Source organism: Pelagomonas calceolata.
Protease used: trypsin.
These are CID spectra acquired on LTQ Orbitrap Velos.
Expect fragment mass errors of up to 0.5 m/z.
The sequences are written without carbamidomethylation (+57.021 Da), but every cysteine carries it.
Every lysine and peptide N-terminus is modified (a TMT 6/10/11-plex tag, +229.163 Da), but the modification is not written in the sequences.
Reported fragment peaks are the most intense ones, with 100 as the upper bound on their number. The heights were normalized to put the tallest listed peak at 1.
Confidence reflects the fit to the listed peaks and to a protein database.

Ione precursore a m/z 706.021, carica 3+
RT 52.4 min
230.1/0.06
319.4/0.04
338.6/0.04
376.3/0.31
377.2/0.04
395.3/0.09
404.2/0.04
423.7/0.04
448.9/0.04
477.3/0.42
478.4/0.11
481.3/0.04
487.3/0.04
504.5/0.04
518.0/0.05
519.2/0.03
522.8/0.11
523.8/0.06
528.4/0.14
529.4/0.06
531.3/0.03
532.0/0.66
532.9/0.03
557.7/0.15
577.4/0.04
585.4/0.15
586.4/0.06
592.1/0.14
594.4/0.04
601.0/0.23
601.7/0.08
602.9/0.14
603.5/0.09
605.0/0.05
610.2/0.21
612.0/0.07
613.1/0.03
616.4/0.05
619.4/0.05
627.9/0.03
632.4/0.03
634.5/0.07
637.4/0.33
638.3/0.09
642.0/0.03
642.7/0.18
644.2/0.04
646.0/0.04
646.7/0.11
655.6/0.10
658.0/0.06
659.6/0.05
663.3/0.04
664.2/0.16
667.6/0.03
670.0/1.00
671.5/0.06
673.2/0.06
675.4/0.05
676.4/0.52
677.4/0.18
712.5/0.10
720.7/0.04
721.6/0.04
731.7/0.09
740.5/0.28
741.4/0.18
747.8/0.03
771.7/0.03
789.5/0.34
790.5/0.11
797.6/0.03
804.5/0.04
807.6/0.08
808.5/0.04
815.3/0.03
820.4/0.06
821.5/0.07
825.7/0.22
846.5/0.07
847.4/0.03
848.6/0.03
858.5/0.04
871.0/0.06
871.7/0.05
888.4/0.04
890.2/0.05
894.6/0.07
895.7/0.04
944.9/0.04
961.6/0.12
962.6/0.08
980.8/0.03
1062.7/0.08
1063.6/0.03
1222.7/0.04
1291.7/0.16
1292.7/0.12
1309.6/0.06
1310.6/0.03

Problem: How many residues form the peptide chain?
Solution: It has 15 residues.

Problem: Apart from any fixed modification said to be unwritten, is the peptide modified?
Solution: Nope.

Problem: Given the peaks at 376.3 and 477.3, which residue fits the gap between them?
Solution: The spacing of 101.0 matches threonine (T), whose residue mass is 101.0.

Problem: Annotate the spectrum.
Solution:
376.3,y1
477.3,y2
637.4,y3
807.6,y5
894.6,y6
577.4,b3
676.4,b4
789.5,b5
846.5,b6
961.6,b7
481.3,b7++
1062.7,b8
532.0,b8++
1222.7,b9
740.5,b12++
871.0,b14++
619.4,y3-H2O
522.8,b8-H2O++
602.9,b9-H2O++
1291.7,b10-H2O
731.7,b12-H2O++
395.3,b5++ or y5-H2O++
655.6,b10++ or y10-H2O++
377.2,y1 iso1
478.4,y2 iso1
638.3,y3 iso1
808.5,y5 iso1
847.4,b6 iso1
895.7,y6 iso1
962.6,b7 iso1
1063.6,b8 iso1
1292.7,b10-H2O iso1

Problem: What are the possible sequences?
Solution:
* DMTVLGDTCSIGCTK 0.99

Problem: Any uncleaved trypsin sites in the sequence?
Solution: It has none.

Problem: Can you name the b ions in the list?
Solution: b3, b4, b5, b6, b7, b8, b9, b12 and b14.